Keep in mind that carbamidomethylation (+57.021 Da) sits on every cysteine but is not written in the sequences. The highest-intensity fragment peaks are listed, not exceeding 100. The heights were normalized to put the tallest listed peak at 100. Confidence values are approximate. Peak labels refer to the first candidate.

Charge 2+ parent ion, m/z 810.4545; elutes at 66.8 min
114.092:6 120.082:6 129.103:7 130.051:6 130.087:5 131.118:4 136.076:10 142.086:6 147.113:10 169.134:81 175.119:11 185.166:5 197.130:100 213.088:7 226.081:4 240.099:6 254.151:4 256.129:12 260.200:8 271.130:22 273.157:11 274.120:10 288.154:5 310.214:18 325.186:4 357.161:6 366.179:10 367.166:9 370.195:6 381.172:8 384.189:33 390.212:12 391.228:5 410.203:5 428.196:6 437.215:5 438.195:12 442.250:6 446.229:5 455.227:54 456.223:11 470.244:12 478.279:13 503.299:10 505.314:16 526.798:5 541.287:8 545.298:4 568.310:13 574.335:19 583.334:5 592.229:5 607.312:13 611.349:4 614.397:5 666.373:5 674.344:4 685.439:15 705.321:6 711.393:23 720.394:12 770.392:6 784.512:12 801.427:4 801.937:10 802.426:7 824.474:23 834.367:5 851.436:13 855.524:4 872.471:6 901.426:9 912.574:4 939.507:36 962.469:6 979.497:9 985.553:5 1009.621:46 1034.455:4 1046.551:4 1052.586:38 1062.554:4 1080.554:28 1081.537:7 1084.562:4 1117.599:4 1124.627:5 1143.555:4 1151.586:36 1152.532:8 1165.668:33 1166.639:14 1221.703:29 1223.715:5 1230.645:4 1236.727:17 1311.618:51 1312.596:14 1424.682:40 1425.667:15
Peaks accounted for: 175.119 is y1+, 390.212 is y4+, 503.299 is y5+, 574.335 is y6+, 711.393 is y7+, 824.474 is y8+, 939.507 is y9+, 1052.586 is y10+, 526.798 is y10++, 1165.668 is y11+, 583.334 is y11++, 1236.727 is y12+, 142.086 is b1+, 256.129 is b2+, 384.189 is b3+, 455.227 is b4+, 568.310 is b5+, 1046.551 is b9+, 1117.599 is b10+, 366.179 is b3-H2O+, 367.166 is b3-NH3+, 437.215 is b4-H2O+, 438.195 is b4-NH3+, 114.092 is a1+, 801.937 is p-NH3++
Top hit: [+27.9949]-LNQALLDLHALGSAR
Confidence in the match: 80%
Also possible: none in contention

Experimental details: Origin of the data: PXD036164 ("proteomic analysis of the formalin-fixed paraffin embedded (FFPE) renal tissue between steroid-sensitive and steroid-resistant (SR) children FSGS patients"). Biological source: Homo sapiens. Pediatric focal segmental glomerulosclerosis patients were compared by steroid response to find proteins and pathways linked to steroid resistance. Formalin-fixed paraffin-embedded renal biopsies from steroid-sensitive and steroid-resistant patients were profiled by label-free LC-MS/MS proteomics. Recorded for this sample: material: kidney biopsy, formalin-fixed paraffin-embedded; clinical group: focal segmental glomerulosclerosis (children). Proteolysis was carried out with trypsin. Which instrument and fragmentation? Q Exactive HF and HCD.